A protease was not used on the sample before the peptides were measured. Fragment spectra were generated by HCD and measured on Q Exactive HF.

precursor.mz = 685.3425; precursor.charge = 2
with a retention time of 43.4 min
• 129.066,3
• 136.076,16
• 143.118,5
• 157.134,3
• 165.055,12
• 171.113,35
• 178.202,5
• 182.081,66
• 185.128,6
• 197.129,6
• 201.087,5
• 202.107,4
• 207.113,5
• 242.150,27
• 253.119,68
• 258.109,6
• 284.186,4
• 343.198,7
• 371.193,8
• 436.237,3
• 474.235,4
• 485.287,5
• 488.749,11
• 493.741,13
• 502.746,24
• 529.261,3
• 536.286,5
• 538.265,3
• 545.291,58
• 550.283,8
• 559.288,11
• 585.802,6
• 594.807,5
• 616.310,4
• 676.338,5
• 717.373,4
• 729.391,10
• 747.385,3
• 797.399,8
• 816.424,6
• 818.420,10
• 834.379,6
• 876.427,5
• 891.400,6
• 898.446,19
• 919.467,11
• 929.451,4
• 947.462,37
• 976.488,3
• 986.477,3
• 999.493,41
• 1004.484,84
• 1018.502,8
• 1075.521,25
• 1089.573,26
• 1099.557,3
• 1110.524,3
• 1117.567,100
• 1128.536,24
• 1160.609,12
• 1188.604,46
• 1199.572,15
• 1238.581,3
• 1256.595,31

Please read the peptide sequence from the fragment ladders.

The precursor ion (m/z 685.3425, charge 2+) has a neutral mass of 1368.670 Da.

y series, read from the C-terminus, beginning at water plus a proton (19.018):
y1 182.081: +163.063 = Y
y2 253.119: +71.038 = A
y 797.399: +544.280 = an unresolved gap
y 898.446: +101.047 = T
y 999.493: +101.047 = T
y 1128.536: +129.043 = E
y 1199.572: +71.036 = A
y 1256.595: +57.023 = G
Taking the last y ion from MH+ leaves 113.08 = L/I

For the b series, read from the N-terminus and start from a proton (1.007):
b2 171.113: +170.106 = tentatively A + V, or G + L/I, order unknown
b3 242.150: +71.037 = A
b4 371.193: +129.043 = E
b 729.391: +358.198 = an unresolved gap
b 816.424: +87.033 = S
b 947.462: +131.038 = M
b 1004.484: +57.022 = G
b 1117.567: +113.083 = L/I
b 1188.604: +71.037 = A
From the final b ion to the whole peptide (MH+ minus water): 163.06 = Y

From b 729.391, y 797.399 and the neutral mass: 156.11 = R

We match the spectrum to LGAETTRSMGLAY, calculated mass 1368.671 Da. Caveat: nothing in these steps tells L from I.

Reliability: firm
Peaks accounted for: internal-GA at 129.066, imm Y at 136.076, a2 at 143.118, internal-LA-CO at 157.134, b2 at 171.113, y1 at 182.081, internal-LA at 185.128, internal-AE at 201.087, b3 at 242.150, y2 at 253.119, internal-GAE at 258.109, a4 at 343.198, b4 at 371.193, b9^2 at 474.235, b10-H2O^2 at 493.741, b10^2 at 502.746, b11-H2O^2 at 550.283, b11^2 at 559.288, b12-H2O^2 at 585.802, b12^2 at 594.807, precursor-H2O^2 at 676.338, b7 at 729.391, y7 at 797.399, b8 at 816.424, y8 at 898.446, a9 at 919.467, b9-H2O at 929.451, b9 at 947.462, a10 at 976.488, b10-H2O at 986.477, y9 at 999.493, b10 at 1004.484, a11 at 1089.573, b11-H2O at 1099.557, y10-H2O at 1110.524, b11 at 1117.567, y10 at 1128.536, a12 at 1160.609, b12 at 1188.604, y11 at 1199.572, y12-H2O at 1238.581, y12 at 1256.595